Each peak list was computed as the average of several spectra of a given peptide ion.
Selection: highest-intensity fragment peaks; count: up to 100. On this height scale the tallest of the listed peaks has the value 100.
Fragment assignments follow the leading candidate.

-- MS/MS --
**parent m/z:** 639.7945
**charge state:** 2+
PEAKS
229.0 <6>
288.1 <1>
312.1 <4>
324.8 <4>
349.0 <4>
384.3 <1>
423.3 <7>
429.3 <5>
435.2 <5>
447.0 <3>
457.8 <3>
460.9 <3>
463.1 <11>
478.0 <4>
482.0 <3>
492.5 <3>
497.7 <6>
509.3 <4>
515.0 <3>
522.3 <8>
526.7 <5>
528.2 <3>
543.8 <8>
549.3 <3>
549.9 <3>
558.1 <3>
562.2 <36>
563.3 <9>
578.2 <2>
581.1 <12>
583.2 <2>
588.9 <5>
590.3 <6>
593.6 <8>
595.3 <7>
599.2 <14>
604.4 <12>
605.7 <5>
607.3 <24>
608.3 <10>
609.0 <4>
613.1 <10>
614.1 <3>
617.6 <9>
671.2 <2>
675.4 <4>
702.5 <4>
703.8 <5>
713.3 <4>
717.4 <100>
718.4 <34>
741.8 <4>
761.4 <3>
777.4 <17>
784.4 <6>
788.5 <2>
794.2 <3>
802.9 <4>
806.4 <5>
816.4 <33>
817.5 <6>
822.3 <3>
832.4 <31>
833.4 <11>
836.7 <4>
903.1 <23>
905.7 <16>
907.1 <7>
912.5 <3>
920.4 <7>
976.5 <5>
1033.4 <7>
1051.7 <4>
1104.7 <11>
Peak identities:
717.4: y6
832.4: y7
229.0: b2
562.2: b5
806.4: b7
976.5: b9
1104.7: b10
429.3: b4-H2O
788.5: b7-H2O
563.3: b5 iso1
718.4: y6 iso1
833.4: y7 iso1
Proposed peptide: VEM[Oxidation]ADPM[Oxidation]VAQR
Confidence: 99%
Mods: oxidation on M3 and oxidation on M7
Formula: C51H87N15O19S2
Calculated mass: 1277.5744 Da
Intensity explained: 39%
Bonds covered: 6 of 10
Protein: Cys-tRNA(Pro)/Cys-tRNA(Cys) deacylase YbaK (ybaK, P0AAR3)

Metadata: This sample is of Escherichia coli origin. How were the ions fragmented? By CID. MS2 resolution: low (0.5 m/z tolerance).